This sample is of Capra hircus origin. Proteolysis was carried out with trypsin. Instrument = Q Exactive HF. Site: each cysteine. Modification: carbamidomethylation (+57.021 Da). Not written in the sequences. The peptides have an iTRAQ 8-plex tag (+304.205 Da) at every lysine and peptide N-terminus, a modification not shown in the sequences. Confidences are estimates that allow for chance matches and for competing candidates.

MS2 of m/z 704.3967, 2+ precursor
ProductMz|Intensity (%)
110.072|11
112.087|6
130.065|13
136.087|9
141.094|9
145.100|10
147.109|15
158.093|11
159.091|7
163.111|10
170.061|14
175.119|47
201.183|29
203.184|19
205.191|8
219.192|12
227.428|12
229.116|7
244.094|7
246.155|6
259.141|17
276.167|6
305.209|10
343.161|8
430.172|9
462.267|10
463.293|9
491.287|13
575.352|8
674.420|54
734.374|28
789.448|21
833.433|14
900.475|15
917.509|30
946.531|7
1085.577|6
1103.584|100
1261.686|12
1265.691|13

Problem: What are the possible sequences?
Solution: WQDVLSVTR, high

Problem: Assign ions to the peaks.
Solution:
- imm(R-NH3), 112.087
- y1-NH3, 158.093
- imm(W), 159.091
- y1, 175.119
- int(QD), 244.094
- y2-NH3, 259.141
- y2, 276.167
- int(QDV), 343.161
- y4, 462.267
- a1, 463.293
- b1, 491.287
- y5, 575.352
- y6, 674.420
- b3, 734.374
- y7, 789.448
- y8-NH3, 900.475
- y8, 917.509
- b5, 946.531